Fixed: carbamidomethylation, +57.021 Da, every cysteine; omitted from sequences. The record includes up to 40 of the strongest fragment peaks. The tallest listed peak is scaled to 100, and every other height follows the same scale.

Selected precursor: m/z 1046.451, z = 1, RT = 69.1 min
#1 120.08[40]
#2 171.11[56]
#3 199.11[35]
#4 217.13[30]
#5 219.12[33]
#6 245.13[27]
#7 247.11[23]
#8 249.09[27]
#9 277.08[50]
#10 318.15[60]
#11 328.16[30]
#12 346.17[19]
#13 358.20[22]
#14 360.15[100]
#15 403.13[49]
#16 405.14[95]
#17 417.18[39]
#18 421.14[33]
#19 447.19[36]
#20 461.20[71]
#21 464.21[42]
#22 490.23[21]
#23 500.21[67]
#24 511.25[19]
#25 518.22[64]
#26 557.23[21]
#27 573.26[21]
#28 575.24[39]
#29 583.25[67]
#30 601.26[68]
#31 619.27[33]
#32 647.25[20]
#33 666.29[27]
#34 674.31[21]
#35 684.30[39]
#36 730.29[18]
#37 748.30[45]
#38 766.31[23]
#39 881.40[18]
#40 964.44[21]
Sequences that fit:
  TPFDGTM(ox)VY [very strong]
Mods: oxidation on M7; Elemental formula: C47H67N9O16S; Matched intensity: 47%; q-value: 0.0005; Source protein: Dehydrogenase/reductase SDR family member 12 (DHRS12, A0PJE2); Precursor neutral mass: 1045.444 Da; Stretches of unproven order: T1-P2, V8-Y9
Assigned peaks:
#1 120.08[40] (imm. F)
#2 171.11[56] (a_2)
#3 199.11[35] (b_2)
#4 217.13[30] (none)
#5 219.12[33] (none)
#6 245.13[27] (none)
#7 247.11[23] (none)
#8 249.09[27] (none)
#9 277.08[50] (none)
#10 318.15[60] (none)
#11 328.16[30] (none)
#12 346.17[19] (b_3)
#13 358.20[22] (none)
#14 360.15[100] (int PFD)
#15 403.13[49] (none)
#16 405.14[95] (none)
#17 417.18[39] (int PFDG)
#18 421.14[33] (int DGTM(ox))
#19 447.19[36] (none)
#20 461.20[71] (b_4)
#21 464.21[42] (none)
#22 490.23[21] (a_5)
#23 500.21[67] (b_5-H2O)
#24 511.25[19] (none)
#25 518.22[64] (b_5)
#26 557.23[21] (none)
#27 573.26[21] (none)
#28 575.24[39] (none)
#29 583.25[67] (none)
#30 601.26[68] (b_6-H2O)
#31 619.27[33] (b_6)
#32 647.25[20] (none)
#33 666.29[27] (none)
#34 674.31[21] (none)
#35 684.30[39] (none)
#36 730.29[18] (none)
#37 748.30[45] (b_7-H2O)
#38 766.31[23] (b_7)
#39 881.40[18] (y_8-CH4SO)
#40 964.44[21] (none)

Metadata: Recorded for this sample: organism: Homo sapiens infected with Mycobacterium bovis BCG; strain: THP-1; material: macrophage-like cells (PMA-differentiated); treatment: infection with BCG-GFP; extract: HLA class I-bound peptides (W6/32 immunoprecipitation); fraction: pooled even HPLC fractions. The samples were not digested with a protease. The spectra were recorded on Orbitrap Fusion Lumos.